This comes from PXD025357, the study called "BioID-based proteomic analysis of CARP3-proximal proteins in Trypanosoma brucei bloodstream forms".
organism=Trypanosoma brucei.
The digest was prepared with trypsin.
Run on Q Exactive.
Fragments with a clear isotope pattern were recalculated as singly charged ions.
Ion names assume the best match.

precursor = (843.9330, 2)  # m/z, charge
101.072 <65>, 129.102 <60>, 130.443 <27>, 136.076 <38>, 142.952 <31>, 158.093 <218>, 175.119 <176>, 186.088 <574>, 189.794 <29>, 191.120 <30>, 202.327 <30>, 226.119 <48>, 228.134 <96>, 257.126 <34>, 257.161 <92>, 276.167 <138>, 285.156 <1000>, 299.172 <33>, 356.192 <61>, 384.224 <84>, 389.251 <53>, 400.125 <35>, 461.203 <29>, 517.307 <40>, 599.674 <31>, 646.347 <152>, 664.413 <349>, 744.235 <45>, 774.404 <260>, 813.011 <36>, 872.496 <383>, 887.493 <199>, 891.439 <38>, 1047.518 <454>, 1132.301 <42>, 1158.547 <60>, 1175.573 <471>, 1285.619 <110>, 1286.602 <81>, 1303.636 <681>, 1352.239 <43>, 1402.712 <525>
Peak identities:
y1: 175.12
y2: 276.17
y3: 389.25
y4: 517.31
y5: 646.35
y6: 774.40
y7: 887.49
y8: 1047.52
y9: 1175.57
y10: 1303.64
y11: 1402.71
b2: 186.09
b3: 285.16
b4: 384.22
y9-NH3: 1158.55
y10-H2O: 1285.62
y10-NH3: 1286.60
a2: 158.09
a3: 257.16
int(VQ): 228.13
int(QQ): 257.13
int(VQQ): 356.19
imm. Q: 101.07
Candidate: NAVVQQC[+57.0215]IQEQITR, very strong, 99%
Modified residues: carbamidomethylation on C7
Molecular formula: C69H119N23O24S
Theoretical neutral mass: 1685.8519 Da
Error: -0.3 ppm
Share of listed intensity explained: 81%
Backbone bonds with an ion: 12 of 13
From protein: NOT1 (Tb10.70.6450, Q38C90)
Protein positions: 2234-2247
Neutral mass: 1685.851 Da
Stretches of unproven order: N1-A2